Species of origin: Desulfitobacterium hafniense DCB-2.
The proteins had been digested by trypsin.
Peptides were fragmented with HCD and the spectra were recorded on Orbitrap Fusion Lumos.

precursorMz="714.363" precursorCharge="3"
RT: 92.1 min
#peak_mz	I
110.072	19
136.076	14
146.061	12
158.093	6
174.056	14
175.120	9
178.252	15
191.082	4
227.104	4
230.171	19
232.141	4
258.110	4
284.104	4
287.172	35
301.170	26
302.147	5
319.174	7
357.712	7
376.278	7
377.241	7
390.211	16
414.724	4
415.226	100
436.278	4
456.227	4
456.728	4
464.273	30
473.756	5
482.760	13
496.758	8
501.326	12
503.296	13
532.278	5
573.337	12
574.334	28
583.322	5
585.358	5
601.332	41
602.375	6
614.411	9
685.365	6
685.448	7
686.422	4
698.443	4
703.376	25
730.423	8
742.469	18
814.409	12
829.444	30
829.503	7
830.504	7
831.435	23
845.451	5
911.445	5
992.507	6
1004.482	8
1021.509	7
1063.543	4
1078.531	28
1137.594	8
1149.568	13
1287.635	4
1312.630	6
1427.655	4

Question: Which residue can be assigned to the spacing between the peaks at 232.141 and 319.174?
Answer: Peak-to-peak difference 87.033; matches serine (S), residue mass 87.032.

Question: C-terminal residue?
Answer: Arginine, symbol R.

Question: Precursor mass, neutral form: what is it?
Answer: The value is 2140.067 Da, the product of (m/z − 1.00728) and 3.

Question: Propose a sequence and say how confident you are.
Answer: (+229.16)-FSHLDYAGW(+3.99)QEALASGR
ID confidence: probable

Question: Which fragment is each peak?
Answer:
110.072,immonium H
136.076,immonium Y
158.093,y1-NH3
175.120,y1
230.171,intact tag
232.141,y2
258.110,internal QE
301.170,b3²⁺
302.147,y3-NH3
319.174,y3
357.712,b4²⁺
377.241,b1
390.211,y4
415.226,b5²⁺
436.278,a2
464.273,b2
496.758,b6²⁺
503.296,y5
532.278,b7²⁺
573.337,a3
574.334,y6
583.322,b3-H2O
601.332,b3
685.365,y7-H2O
703.376,y7
814.409,y8-NH3
829.444,b5
831.435,y8
992.507,b6
1004.482,y9-NH3
1021.509,y9
1063.543,b7
1078.531,y10
1149.568,y11
1312.630,y12
1427.655,y13

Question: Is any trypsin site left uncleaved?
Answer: No site was missed.

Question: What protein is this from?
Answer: 4-diphosphocytidyl-2-C-methyl-D-erythritol kinase (ispE, B8FY51), residues 189 to 205.

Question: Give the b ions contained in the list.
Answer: b1, b2, b3, b4, b5, b6 and b7.